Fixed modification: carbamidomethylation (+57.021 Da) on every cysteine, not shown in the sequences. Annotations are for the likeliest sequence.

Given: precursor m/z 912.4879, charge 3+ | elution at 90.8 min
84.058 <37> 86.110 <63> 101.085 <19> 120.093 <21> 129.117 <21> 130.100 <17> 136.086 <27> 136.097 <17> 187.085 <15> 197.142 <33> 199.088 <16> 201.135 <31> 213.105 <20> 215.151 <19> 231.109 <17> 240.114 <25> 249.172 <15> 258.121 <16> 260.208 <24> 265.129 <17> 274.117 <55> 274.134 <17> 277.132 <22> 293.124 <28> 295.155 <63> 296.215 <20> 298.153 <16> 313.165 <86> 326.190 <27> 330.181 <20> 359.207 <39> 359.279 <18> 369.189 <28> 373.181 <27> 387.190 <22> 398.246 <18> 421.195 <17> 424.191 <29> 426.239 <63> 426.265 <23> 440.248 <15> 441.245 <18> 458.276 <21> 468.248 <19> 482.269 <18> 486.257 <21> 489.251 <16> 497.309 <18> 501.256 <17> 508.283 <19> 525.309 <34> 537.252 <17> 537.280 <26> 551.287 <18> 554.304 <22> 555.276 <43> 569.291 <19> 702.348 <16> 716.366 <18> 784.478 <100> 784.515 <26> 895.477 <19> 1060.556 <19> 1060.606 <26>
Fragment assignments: 359.279 [y3 +VLK], 784.478 [y7], 1060.606 [y9 +FE], 373.181 [b4], 486.257 [b5 +I], 1060.556 [y18-NH3++], 468.248 [b5-H2O]
Peptide candidates:
* VSEGIISLYEQLTEIFEPSQLVLK [tentative, 60%]

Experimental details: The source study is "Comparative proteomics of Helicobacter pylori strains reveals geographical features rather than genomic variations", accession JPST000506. Conditions of this sample: organism: Helicobacter pylori. enzyme=trypsin.